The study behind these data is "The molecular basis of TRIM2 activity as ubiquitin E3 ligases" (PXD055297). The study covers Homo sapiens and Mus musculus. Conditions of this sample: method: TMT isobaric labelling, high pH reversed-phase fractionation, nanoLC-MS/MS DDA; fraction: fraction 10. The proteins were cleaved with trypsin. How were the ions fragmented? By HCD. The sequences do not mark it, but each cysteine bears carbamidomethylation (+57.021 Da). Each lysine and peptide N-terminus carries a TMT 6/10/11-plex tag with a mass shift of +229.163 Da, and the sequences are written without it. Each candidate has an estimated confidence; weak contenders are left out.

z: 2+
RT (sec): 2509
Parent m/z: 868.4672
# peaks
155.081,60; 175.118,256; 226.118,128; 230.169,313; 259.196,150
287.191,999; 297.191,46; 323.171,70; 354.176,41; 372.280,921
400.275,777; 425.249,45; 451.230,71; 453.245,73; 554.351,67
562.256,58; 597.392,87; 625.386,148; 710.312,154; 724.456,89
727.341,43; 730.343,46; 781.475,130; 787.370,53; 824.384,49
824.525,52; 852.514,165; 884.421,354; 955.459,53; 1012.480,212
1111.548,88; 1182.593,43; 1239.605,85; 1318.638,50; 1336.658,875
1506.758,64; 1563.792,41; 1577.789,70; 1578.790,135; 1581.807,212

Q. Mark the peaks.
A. 175.118: y1 +R | 562.256: y6 | 730.343: y8 +PA | 787.370: y9 +G | 884.421: y10 +P | 955.459: y11 +A | 1012.480: y12 +G | 1111.548: y13 +V | 1182.593: y14 +A | 1239.605: y15 +G | 1336.658: y16 +P | 287.191: b1 +G | 400.275: b2 +I | 554.351: b4 +PG | 625.386: b5 +A | 724.456: b6 +V | 781.475: b7 +G | 852.514: b8 +A | 1318.638: y16-H2O | 259.196: a1 | 372.280: a2 | 597.392: a5 | 155.081: internal PG | 226.118: internal PGA | 323.171: internal APGP | 451.230: internal PGPAGA | 453.245: internal PGAVGA | 230.169: whole tag

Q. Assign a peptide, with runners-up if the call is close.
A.
1. GIPGAVGAPGPAGASGDR (99%)

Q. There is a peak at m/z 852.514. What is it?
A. The signal at m/z 852.514 is annotated b8: the first 8 residues (GIPGAVGA), charge 1+.